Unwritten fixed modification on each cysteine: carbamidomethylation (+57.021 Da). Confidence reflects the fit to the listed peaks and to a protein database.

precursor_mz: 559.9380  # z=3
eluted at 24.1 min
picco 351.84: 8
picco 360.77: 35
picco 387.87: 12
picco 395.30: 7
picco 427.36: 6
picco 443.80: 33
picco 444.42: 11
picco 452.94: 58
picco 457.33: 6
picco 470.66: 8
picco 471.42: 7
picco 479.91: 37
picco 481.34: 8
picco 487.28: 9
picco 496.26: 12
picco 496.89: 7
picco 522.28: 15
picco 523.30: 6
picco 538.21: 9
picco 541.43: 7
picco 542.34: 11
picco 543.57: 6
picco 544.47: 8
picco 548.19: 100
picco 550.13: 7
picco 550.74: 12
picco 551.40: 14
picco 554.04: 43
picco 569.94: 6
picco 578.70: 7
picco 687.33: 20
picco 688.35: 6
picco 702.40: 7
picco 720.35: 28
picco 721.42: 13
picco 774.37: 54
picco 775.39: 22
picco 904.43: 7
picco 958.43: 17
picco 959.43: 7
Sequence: RSQWESPSPTPSYR
Confidence: 0.90
Mods: none; Elemental formula: C73H108N22O24; Mass error: +0.9 ppm; Cleavages seen: 4 of 13; Precursor neutral mass: 1676.792 Da; Order not shown by the fragments: R1-E5, P7-S8, P9-T10, P11-R14
Fragment annotation: y6 2+ at 360.77, b6 2+ at 387.87, y7-H2O 2+ at 395.30, b7-H2O 2+ at 427.36, y8-H2O 2+ at 443.80, y8 2+ at 452.94, b8 2+ at 479.91, y9-H2O 2+ at 487.28, y9 2+ at 496.26, y4 at 522.28, y4 M+1 at 523.30, precursor-H2O 3+ at 554.04, b10-H2O 2+ at 569.94, b10 2+ at 578.70, b5 at 687.33, b5 M+1 at 688.35, y6-H2O at 702.40, y6 at 720.35, y6 M+1 at 721.42, b6 at 774.37, b6 M+1 at 775.39, y8 at 904.43, b8 at 958.43, b8 M+1 at 959.43

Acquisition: Recorded for this sample: run type: standard; material: synthetic tryptic peptide pool. These are CID spectra acquired on Orbitrap Fusion ETD. Fragment m/z values are accurate only to about 0.5. Sample: chemically synthesised peptides.